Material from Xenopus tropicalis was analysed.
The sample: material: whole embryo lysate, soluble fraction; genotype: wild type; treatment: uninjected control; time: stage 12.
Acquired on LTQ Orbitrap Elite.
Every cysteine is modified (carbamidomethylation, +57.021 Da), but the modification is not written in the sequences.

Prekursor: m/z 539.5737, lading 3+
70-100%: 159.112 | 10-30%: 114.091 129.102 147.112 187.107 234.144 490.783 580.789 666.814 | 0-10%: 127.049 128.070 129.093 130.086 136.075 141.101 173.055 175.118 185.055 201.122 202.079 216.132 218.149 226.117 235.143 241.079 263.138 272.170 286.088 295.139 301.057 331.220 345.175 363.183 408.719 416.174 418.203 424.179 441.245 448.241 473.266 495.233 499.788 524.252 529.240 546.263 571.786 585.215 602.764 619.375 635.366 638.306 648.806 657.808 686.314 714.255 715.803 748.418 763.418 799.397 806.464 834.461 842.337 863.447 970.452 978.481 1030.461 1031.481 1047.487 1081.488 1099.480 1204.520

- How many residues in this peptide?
  Number of residues: 14.

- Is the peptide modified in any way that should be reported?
  The answer is yes: phosphorylation on S6.

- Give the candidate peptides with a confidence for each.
  #1 SVGDLS(ph)DDEKKESK	0.99

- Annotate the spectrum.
  159.112 [a2], 666.814 [y12-H3PO4++], 129.102 [y1-H2O], 187.107 [b2], 580.789 [y10-H3PO4++], 234.144 [y2], 147.112 [y1], 130.086 [y1-NH3], 235.143 [y2 isotope], 524.252 [y9-H3PO4++], 345.175 [y3-H2O], 619.375 [y5], 863.447 [y7], 748.418 [y6], 638.306 [y11-H3PO4++], 216.132 [a3], 173.055 [int(GD)], 715.803 [y12++], 1047.487 [y9-H3PO4], 363.183 [y3], 473.266 [y4-H2O], 226.117 [b3-H2O]

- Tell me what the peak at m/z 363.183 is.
  At m/z 363.183: y3, corresponding to the last 3 residues (ESK), charge 1+.

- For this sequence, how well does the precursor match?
  A theoretical m/z of 539.5732 puts the error at +0.9 ppm.

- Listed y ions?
  y1, y2, y3, y5, y6, y7 and y12.

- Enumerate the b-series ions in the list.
  b2.